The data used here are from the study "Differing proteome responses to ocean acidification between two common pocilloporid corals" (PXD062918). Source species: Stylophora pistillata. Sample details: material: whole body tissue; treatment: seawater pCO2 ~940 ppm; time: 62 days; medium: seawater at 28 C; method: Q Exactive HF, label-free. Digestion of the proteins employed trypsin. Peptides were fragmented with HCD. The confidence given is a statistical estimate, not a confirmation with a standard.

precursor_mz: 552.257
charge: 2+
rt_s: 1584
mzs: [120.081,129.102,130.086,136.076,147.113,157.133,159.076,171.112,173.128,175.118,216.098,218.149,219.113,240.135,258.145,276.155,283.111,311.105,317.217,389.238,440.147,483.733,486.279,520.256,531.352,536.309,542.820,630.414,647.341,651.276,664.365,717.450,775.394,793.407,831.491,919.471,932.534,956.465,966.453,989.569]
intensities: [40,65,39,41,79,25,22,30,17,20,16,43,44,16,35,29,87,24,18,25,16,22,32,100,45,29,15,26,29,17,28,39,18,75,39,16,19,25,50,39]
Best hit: M[Oxidation]YEQFLEK
Estimated confidence: 99%
Calculated mass: 1102.5005 Da
Matched intensity: 57%
Bond coverage: 7 of 7
Protein match: cAMP-dependent protein kinase type I-alpha regulatory subunit (PRKAR1A, A0A2B4RPG0)
Taxon: Stylophora pistillata
Interpreted peaks: 120.08 F immonium | 129.10 y1-H2O | 130.09 y1-NH3 | 136.08 Y immonium | 147.11 y1 | 258.15 y2-H2O | 276.16 y2 | 283.11 a2 | 311.11 b2 | 389.24 y3 | 440.15 b3 | 520.26 precursor-CH4SO^2+ | 536.31 y4 | 647.34 y5-NH3 | 651.28 b5-CH4SO | 664.37 y5 | 775.39 y6-H2O | 793.41 y6 | 956.47 y7